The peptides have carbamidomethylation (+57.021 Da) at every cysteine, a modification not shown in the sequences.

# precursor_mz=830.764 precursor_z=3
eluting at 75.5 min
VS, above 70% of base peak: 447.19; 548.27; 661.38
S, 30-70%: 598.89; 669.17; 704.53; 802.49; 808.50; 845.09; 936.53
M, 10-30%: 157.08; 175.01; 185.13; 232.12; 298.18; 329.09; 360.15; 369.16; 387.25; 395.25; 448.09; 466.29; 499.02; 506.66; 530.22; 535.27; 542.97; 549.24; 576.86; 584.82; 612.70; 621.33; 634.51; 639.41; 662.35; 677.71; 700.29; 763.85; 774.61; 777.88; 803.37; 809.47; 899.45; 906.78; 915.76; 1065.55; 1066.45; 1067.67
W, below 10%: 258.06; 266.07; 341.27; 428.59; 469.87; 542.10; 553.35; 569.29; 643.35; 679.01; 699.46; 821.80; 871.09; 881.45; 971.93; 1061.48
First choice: LALANRYPPAEASAEQFLTSQGR
Estimated confidence: firm
Next best: none in contention
PTMs: none | Explained intensity: 73% | Stretches of unproven order: L1-A2, N5-R6, S13-A14
Peak identities: y1 at 175.01 | y2 at 232.12 | y3 at 360.15 | y4 at 447.19 | y5 at 548.27 | y6 at 661.38 | y7 at 808.50 | y8 at 936.53 | y9 at 1065.55 | y16++ at 845.09 | y19++ at 1061.48 | b2 at 185.13 | b3 at 298.18 | b6 at 639.41 | b7 at 802.49 | b8 at 899.45 | b9++ at 499.02 | b10 at 1067.67 | b11++ at 598.89 | b12++ at 634.51 | b15++ at 777.88 | b17++ at 915.76 | b18++ at 971.93 | y6-H2O at 643.35 | b5-NH3 at 466.29 | b14-H2O++ at 704.53 | a4 at 341.27 | y1-H2O or a2 at 157.08 | y4 isotope at 448.09 | y5 isotope at 549.24 | y6 isotope at 662.35 | b7 isotope at 803.37 | y7 isotope at 809.47 | y9 isotope at 1066.45

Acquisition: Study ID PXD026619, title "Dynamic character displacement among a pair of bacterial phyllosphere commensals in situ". Species listed for the study: Rhizobium sp. Leaf68 and Sphingomonas sp. Leaf257. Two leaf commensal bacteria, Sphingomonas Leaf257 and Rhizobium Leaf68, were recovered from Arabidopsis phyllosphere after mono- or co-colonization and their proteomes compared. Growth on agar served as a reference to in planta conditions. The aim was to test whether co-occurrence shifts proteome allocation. The peptides come from proteins digested with trypsin. Instrument: Orbitrap Fusion, HCD. Fragments were measured at unit resolution, so match them within 0.5 m/z.